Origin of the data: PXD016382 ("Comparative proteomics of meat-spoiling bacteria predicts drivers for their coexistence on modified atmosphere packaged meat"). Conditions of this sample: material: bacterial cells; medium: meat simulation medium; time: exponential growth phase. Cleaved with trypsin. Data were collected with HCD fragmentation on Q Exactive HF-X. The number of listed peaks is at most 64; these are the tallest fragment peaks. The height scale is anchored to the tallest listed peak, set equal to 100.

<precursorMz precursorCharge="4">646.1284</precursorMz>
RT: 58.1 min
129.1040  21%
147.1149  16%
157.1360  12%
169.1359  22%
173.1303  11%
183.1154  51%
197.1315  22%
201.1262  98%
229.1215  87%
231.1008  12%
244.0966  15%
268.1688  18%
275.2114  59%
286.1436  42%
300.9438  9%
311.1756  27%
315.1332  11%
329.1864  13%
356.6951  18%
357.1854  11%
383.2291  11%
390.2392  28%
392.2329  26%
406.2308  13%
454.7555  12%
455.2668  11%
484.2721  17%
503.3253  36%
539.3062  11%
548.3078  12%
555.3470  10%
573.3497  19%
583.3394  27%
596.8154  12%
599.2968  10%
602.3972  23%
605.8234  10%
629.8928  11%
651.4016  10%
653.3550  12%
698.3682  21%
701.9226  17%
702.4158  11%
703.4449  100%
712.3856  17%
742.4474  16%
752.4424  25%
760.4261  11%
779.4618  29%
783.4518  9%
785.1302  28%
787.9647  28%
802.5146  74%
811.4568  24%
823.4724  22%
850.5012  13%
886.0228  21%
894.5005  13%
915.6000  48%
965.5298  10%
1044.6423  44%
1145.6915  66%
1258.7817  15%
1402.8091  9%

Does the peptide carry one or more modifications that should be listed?
No, nothing to report.

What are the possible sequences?
LDGAAQRVPVATGSLTELVTVLDKK, 0.99

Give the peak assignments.
147.1149 -> y1, 275.2114 -> y2, 390.2392 -> y3, 503.3253 -> y4, 602.3972 -> y5, 703.4449 -> y6, 802.5146 -> y7, 915.6000 -> y8, 1044.6423 -> y9, 1145.6915 -> y10, 573.3497 -> y10++, 1258.7817 -> y11, 629.8928 -> y11++, 701.9226 -> y13++, 752.4424 -> y14++, 787.9647 -> y15++, 886.0228 -> y17++, 742.4474 -> y21+++, 785.1302 -> y23+++, 823.4724 -> y24+++, 229.1215 -> b2, 286.1436 -> b3, 357.1854 -> b4, 712.3856 -> b7, 356.6951 -> b7++, 811.4568 -> b8, 406.2308 -> b8++, 454.7555 -> b9++, 129.1040 -> y1-H2O, 653.3550 -> b14-H2O++, 760.4261 -> b16-H2O++, 201.1262 -> a2, 329.1864 -> a4, 169.1359 -> VP-CO internal, 197.1315 -> VP internal, 231.1008 -> TE internal, 244.0966 -> DGA internal, 268.1688 -> PVA internal, 315.1332 -> DGAA internal

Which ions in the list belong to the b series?
b2, b3, b4, b7, b8 and b9.